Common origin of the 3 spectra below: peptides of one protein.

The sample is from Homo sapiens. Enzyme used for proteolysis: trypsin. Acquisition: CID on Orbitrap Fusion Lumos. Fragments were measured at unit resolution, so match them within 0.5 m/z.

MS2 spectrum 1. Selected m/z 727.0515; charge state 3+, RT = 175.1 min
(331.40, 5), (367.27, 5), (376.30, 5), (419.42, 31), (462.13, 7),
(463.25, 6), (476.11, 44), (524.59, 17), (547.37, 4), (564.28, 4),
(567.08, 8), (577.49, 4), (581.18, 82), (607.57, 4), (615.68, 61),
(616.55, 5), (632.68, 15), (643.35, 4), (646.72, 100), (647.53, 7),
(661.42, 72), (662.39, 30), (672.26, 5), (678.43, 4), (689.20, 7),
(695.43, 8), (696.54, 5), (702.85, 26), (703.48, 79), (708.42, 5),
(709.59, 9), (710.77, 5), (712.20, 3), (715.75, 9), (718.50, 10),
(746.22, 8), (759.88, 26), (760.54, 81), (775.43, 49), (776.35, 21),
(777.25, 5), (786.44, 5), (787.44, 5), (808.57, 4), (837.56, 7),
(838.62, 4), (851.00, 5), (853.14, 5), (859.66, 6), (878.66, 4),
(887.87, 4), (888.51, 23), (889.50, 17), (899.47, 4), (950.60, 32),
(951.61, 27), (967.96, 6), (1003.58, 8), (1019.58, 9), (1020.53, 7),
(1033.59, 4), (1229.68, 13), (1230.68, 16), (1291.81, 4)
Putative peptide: [TMT6plex]-HPLMELPLMINPTGC[Carbamidomethyl]AR 99%
Fragment ions:
y5 564.28
y6 661.42
y6++ 331.40
y7 775.43
y8 888.51
y9 1019.58
y10++ 567.08
y11 1229.68
y11++ 615.68
b1 367.27
b3 577.49
b4 708.42
b5 837.56
b5++ 419.42
b6 950.60
b6++ 476.11
b7++ 524.59
b8++ 581.18
b9 1291.81
b9++ 646.72
b10++ 702.85
b11++ 759.88
b12++ 808.57
y5-NH3 547.37
y6-H2O 643.35
y6 13C 662.39
y7 13C 776.35
b5 13C 838.62
y9 13C 1020.53

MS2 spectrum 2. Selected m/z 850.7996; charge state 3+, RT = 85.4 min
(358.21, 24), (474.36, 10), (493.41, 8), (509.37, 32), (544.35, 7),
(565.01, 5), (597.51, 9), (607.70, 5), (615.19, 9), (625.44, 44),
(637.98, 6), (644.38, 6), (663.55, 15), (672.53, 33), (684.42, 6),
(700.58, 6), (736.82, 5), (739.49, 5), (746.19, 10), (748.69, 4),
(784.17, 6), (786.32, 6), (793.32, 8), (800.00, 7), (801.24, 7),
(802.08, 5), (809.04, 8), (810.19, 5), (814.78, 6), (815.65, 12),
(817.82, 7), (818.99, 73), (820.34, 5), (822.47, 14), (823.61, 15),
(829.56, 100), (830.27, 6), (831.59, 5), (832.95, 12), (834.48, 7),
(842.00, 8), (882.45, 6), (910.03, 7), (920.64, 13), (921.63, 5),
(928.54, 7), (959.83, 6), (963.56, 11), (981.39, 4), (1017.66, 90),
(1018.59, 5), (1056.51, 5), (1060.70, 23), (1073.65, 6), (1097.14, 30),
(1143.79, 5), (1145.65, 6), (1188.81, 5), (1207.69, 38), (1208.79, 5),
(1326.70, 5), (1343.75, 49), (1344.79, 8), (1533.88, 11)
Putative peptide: [TMT6plex]-QPGLPQPLM[Oxidation]PTQPPAHALQQR 99%
Fragment ions:
y4 544.35
y7 823.61
y8 920.64
y9 1017.66
y9++ 509.37
y10 1145.65
y12 1343.75
y12++ 672.53
y13++ 746.19
y17++ 963.56
y20++ 1097.14
b1 358.21
b4 625.44
b7++ 474.36
b8 1060.70
b9 1207.69
b12 1533.88
b20++ 1188.81
y12-NH3 1326.70
y12-H2O++ 663.55
y15-H2O++ 842.00
a6 822.47
a4 or y5-H2O 597.51
y8 13C 921.63
y9 13C 1018.59
b9 13C 1208.79
y12 13C 1344.79

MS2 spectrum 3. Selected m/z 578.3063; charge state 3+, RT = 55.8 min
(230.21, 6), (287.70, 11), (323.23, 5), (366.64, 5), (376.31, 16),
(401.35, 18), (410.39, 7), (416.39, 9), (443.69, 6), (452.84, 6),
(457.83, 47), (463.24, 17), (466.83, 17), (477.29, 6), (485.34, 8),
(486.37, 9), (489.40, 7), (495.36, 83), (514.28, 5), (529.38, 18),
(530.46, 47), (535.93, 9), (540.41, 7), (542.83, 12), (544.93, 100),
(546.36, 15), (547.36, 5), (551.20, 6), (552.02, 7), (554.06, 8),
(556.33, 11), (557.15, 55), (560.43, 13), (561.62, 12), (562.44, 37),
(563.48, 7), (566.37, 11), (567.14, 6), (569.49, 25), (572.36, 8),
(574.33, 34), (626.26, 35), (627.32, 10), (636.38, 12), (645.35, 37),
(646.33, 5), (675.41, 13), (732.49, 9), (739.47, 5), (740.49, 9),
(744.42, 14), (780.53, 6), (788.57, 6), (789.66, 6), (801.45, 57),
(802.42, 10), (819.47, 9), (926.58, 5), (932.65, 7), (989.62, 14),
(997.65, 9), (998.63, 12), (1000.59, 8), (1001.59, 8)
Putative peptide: [TMT6plex]-VM[Oxidation]AQGSIGVAPGMNR 99%
Fragment ions:
y4 477.29
y5 574.33
y5++ 287.70
y6 645.35
y6++ 323.23
y7 744.42
y8 801.45
y8++ 401.35
y9++ 457.83
y10 1001.59
b3 547.36
b4 675.41
b5 732.49
b6 819.47
b7 932.65
b7++ 466.83
b8 989.62
b8++ 495.36
b9++ 544.93
y5-H2O 556.33
b3-H2O 529.38
b8-H2O++ 486.37
b9-H2O++ 535.93
y6 13C 646.33

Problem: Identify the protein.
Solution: Histone-lysine N-methyltransferase 2D (KMT2D, O14686).